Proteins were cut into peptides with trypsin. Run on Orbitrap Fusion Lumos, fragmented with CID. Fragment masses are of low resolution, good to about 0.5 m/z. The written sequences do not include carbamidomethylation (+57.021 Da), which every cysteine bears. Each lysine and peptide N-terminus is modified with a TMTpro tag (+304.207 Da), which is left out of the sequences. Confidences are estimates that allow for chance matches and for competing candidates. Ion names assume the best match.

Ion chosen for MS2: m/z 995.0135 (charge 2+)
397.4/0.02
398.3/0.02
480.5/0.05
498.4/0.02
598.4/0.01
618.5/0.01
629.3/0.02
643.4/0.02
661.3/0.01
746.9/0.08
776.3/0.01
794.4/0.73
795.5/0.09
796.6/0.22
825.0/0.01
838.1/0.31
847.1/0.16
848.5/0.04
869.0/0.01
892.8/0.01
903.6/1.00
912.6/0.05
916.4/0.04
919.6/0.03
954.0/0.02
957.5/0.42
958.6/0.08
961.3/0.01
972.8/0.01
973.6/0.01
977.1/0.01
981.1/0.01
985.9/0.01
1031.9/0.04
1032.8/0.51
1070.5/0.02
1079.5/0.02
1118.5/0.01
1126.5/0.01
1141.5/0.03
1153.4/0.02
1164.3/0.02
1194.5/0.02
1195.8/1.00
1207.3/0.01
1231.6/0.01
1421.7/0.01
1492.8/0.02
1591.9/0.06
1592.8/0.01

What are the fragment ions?
794.4 is y(7); 957.5 is y(8); 1141.5 is y(10); 848.5 is b(5); 919.6 is b(6); 1032.8 is b(7); 1195.8 is b(8); 1492.8 is b(11); 1591.9 is b(12); 795.5 is y(7) iso1; 958.6 is y(8) iso1; 1592.8 is b(12) iso1

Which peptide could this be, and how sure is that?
{"DVVTEAIYPEAVTMF": "firm, 99%"}

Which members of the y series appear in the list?
y7, y8 and y10.

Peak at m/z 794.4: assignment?
The signal at m/z 794.4 corresponds to y(7), namely the last 7 residues (PEAVTMF), charge 1+.

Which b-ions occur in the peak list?
b5, b6, b7, b8, b11 and b12.

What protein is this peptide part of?
Serine/threonine-protein phosphatase 2A 56 kDa regulatory subunit delta isoform (PPP2R5D, Q14738), residues 161 to 175.